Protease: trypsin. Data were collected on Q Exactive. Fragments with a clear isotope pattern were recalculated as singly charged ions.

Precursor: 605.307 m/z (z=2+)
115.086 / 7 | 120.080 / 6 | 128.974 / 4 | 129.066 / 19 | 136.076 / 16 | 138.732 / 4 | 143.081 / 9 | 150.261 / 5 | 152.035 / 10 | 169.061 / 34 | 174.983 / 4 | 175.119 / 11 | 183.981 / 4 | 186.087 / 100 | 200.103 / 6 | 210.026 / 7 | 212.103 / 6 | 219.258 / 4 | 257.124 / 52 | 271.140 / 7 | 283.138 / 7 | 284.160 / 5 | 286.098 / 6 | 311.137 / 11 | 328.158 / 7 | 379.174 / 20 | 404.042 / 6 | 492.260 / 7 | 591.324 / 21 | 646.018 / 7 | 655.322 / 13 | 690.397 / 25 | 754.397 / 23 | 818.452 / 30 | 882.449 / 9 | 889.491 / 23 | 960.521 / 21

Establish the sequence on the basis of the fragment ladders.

Precursor: m/z 605.307; charge: 2+; neutral mass: 1208.599 Da.

y ladder as read from the C-terminus, with water plus a proton (19.018) as the base:
y1 175.119: +156.101 = R
y3 379.174: +204.055 = a gap that may be G + M(+15.99) (this step gives no order)
y4 492.260: +113.086 = L/I
y5 655.322: +163.062 = Y
y6 754.397: +99.075 = V
y7 882.449: +128.052 = Q
Between the last y ion and the whole peptide (MH+): 327.16 = a gap, not read here

Start at 1.007 (a proton) and follow the b series from the N-terminus:
b2 186.087: +185.080 = a gap that may be A + N, or G + Q (this step gives no order)
b3 257.124: +71.037 = A
b4 328.158: +71.034 = A

Combined: (185.080 Da)AAQVYL(204.055 Da)R. These steps give only the mass of each gap. Each L may be isoleucine.

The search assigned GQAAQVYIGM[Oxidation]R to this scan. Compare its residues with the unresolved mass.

GQ accounts for the 185.080 gap (calc. 185.080).
GM[Oxidation] accounts for the 204.055 gap (calc. 204.057).
Total: 1208.597 Da calculated, 1208.599 Da from the precursor.

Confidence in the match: high
Fragment ions: {"b_2+": 186.087, "b_3+": 257.124, "b_2-NH3+": 169.061, "y_7-CH4SO+": 818.452, "y_6-CH4SO+": 690.397, "y_8-CH4SO+": 889.491, "y_6+": 754.397, "y_5-CH4SO+": 591.324, "y_9-CH4SO+": 960.521, "y_3+": 379.174, "imm(Y)": 136.076, "y_5+": 655.322, "y_1+": 175.119, "b_4-NH3+": 311.137, "y_7+": 882.449, "int(AA)": 143.081, "y_4+": 492.260, "int(QAA)": 271.140, "b_4+": 328.158, "int(AA-CO)": 115.086, "int(QA)": 200.103}